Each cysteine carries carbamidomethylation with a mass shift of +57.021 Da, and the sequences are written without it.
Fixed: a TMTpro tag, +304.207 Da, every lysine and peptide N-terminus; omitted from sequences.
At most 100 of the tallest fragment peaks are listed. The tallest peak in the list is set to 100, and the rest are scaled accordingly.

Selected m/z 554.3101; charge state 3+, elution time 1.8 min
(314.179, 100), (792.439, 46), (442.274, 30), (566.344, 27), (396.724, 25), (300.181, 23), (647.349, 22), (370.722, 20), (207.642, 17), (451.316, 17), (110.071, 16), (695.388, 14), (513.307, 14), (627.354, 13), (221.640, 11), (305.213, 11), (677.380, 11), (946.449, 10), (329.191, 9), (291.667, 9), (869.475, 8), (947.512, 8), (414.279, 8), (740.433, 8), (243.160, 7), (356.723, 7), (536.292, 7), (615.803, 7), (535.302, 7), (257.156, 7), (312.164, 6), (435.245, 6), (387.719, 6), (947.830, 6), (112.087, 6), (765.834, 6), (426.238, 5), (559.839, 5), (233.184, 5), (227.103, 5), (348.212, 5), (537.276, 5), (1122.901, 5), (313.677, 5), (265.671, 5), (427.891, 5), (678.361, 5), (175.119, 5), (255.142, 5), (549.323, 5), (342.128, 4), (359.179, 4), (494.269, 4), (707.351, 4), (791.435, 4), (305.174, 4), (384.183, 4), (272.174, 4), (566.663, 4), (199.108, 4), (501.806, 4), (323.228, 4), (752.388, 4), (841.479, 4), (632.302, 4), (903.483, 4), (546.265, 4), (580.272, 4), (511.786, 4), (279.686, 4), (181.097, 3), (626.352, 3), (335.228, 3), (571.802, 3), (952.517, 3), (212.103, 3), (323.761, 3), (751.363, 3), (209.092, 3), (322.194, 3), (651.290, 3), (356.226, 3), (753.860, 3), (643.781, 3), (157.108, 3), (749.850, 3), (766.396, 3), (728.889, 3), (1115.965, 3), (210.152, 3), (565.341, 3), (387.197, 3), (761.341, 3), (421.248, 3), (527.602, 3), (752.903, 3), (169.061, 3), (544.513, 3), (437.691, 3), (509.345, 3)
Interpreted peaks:
m/z 451.316: y1 +K
m/z 566.344: y2 +D
m/z 695.388: y3 +E
m/z 792.439: y4 +P
m/z 396.724: y4++
m/z 442.274: b1 +H
m/z 221.640: b1++
m/z 513.307: b2 +A
m/z 257.156: b2++
m/z 627.354: b3 +N
m/z 314.179: b3++
m/z 740.433: b4 +L
m/z 370.722: b4++
m/z 869.475: b5 +E
m/z 435.245: b5++
m/z 549.323: y2-NH3
m/z 677.380: y3-H2O
m/z 678.361: y3-NH3
m/z 387.719: y4-H2O++
m/z 305.174: b3-H2O++
m/z 426.238: b5-H2O++
m/z 414.279: a1
m/z 841.479: a5
m/z 199.108: EP-CO internal
m/z 209.092: EP-H2O internal
m/z 227.103: EP internal
m/z 342.128: PED internal
m/z 110.071: imm H
m/z 305.213: whole tag
ID: HANLEPEDK - secure, 99%
Modified residues: only the fixed ones; Formula: C60[13C]14H119N15[15N]4O23; Matched intensity: 55%; Bonds covered: 8 of 8; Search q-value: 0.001; Organism: Homo sapiens; Termini: one end was not made by the enzyme; Order taken from the database: none

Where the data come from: Taxonomy: Homo sapiens. The sample: run type: fraction series; material: spinal cord tissue; extract: high-pH reversed-phase peptide fraction; fraction: 54. Digestion enzyme: trypsin. Which instrument and fragmentation? Orbitrap Astral and HCD.